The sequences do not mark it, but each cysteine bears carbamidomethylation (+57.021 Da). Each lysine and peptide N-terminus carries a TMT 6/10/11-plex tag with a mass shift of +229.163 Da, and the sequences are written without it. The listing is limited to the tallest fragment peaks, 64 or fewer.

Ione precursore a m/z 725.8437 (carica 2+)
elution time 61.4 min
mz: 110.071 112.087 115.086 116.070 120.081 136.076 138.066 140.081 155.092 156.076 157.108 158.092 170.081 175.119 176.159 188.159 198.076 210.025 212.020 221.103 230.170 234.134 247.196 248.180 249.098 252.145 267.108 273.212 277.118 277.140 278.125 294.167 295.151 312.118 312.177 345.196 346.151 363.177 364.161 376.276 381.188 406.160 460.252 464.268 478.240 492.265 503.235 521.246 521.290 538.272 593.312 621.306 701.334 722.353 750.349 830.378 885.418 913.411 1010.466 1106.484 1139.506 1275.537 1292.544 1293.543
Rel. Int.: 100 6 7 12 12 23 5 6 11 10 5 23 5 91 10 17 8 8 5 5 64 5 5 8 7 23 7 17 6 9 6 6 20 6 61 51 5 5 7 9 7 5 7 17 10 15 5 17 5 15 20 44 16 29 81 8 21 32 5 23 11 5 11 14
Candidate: DFEEYPEHR, 0.99
Modified residues: only the fixed ones | Elemental formula: C62[13C]4H92N15[15N]O21 | Monoisotopic mass: 1449.6727 Da | Cleavages seen: 8 of 8 | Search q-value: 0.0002 | Source protein: Exportin-1 (XPO1, O14980) | Protein positions: 837-845 | Precursor neutral mass: 1449.673 Da | Order not shown by the fragments: none
Interpreted peaks: 110.071 -> imm. H, 112.087 -> imm. R-NH3, 120.081 -> imm. F, 136.076 -> imm. Y, 157.108 -> y1-H2O, 158.092 -> y1-NH3, 175.119 -> y1, 230.170 -> whole tag, 249.098 -> int. EH-H2O, 267.108 -> int. EH, 277.118 -> int. FE, 294.167 -> y2-H2O, 295.151 -> y2-NH3, 312.177 -> y2, 345.196 -> b1, 346.151 -> int. PEH-H2O, 364.161 -> int. PEH, 406.160 -> int. FEE, 464.268 -> a2, 492.265 -> b2, 521.246 -> y4-NH3, 538.272 -> y4, 593.312 -> a3, 621.306 -> b3, 701.334 -> y5, 722.353 -> a4, 750.349 -> b4, 830.378 -> y6, 885.418 -> a5, 913.411 -> b5, 1010.466 -> b6, 1106.484 -> y8, 1139.506 -> b7

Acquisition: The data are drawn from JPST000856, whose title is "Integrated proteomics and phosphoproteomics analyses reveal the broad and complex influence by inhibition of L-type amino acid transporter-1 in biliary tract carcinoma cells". Sample organism: Homo sapiens. Sample conditions: strain: KKU-213; material: biliary tract cancer cells; extract: whole proteome. Digestion: trypsin. Mass spectrometer used: Q Exactive.